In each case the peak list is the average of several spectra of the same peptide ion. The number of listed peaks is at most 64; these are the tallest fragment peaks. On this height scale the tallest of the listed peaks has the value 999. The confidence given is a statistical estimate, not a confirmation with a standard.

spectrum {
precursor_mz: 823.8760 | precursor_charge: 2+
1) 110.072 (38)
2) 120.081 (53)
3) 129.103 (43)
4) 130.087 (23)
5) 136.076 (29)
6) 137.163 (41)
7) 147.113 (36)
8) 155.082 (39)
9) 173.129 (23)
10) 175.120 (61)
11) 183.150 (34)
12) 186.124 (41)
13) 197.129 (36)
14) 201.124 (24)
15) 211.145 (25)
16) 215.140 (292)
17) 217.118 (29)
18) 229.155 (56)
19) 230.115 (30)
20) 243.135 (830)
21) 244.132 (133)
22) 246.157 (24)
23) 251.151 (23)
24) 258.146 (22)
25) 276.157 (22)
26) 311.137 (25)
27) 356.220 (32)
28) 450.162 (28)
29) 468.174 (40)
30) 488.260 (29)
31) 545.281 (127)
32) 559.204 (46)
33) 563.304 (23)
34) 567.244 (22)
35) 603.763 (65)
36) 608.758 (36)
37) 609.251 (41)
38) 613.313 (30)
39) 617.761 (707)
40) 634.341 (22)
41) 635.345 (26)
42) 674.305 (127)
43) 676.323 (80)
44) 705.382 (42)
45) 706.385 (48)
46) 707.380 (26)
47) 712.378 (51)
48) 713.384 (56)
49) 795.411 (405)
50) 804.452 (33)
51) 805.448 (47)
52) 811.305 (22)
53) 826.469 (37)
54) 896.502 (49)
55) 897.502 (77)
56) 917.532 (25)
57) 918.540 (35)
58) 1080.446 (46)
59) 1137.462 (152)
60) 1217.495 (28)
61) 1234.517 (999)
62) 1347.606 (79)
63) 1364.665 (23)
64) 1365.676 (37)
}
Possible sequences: {"IEIGPC(-h2o)SLC(cam)M(ox)GNQAR": "more likely than not", "IEIPGC(-h2o)SLC(cam)M(ox)GNQAR": "less likely"}
Two adjacent residues could be the other way round.
Fragment assignments for the first candidate:
internal GP	155.082
internal SL-CO	173.129
y1	175.120
internal SL	201.124
a2	215.140
b2	243.135
y2	246.157
b3	356.220
y4	488.260
y5	545.281
y11-H2O^2	608.758
y11-NH3^2	609.251
y11^2	617.761
b8	795.411
y10	1137.462
y11-NH3	1217.495
y11	1234.517

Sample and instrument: The sample was sourced from Escherichia coli. Note that fragmentation was by HCD.